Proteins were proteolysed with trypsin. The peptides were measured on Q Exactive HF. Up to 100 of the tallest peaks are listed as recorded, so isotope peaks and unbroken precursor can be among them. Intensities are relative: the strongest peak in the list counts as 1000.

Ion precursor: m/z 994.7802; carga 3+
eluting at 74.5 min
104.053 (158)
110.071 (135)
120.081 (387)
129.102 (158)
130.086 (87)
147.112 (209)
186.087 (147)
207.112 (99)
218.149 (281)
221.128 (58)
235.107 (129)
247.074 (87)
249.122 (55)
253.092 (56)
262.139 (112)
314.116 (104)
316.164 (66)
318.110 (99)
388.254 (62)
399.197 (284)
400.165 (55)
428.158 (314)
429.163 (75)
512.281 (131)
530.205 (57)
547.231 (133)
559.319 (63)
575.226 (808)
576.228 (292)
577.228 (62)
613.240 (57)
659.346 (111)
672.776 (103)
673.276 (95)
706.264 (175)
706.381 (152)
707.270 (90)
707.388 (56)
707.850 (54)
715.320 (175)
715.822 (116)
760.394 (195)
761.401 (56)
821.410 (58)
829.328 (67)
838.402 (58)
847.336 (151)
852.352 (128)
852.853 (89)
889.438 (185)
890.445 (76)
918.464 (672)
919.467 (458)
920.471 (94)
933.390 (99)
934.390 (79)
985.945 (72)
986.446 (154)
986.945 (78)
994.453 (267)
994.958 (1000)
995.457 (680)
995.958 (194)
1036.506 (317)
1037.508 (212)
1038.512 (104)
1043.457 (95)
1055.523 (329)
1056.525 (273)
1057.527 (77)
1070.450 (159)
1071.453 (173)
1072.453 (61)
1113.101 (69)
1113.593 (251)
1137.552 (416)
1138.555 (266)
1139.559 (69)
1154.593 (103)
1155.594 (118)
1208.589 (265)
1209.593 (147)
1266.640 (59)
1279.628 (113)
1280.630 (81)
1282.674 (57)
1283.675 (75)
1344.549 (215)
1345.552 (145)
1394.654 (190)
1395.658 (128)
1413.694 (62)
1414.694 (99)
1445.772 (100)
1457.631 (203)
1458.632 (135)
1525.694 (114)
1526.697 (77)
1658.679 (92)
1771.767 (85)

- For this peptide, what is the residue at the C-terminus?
  Lysine, symbol K.

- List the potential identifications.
  FSVDC[+57.0215]THPVEDGIMDAATFETFLHDK
ID confidence: 0.99

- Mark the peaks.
  147.112 is y1 | 262.139 is y2 | 399.197 is y3 | 512.281 is y4 | 659.346 is y5 | 760.394 is y6 | 889.438 is y7 | 1036.506 is y8 | 1137.552 is y9 | 1208.589 is y10 | 1279.628 is y11 | 1394.654 is y12 | 1525.694 is y13 | 235.107 is b2 | 847.336 is b7 | 1043.457 is b9 | 1344.549 is b12 | 672.776 is b12^2+ | 1457.631 is b13 | 852.352 is b15^2+ | 129.102 is y1-H2O | 130.086 is y1-NH3 | 316.164 is b3-H2O | 829.328 is b7-H2O | 207.112 is a2 | 221.128 is int. TF-CO | 247.074 is int. MD | 249.122 is int. TF | 253.092 is int. HD | 318.110 is int. MDA | 104.053 is M immonium | 110.071 is H immonium | 120.081 is F immonium | 673.276 is b12^2+ 13C | 761.401 is y6 13C | 852.853 is b15^2+ 13C | 890.445 is y7 13C | 1037.508 is y8 13C | 1038.512 is y8 13C2 | 1138.555 is y9 13C | 1139.559 is y9 13C2 | 1209.593 is y10 13C | 1280.630 is y11 13C | 1345.552 is b12 13C | 1395.658 is y12 13C | 1458.632 is b13 13C | 1526.697 is y13 13C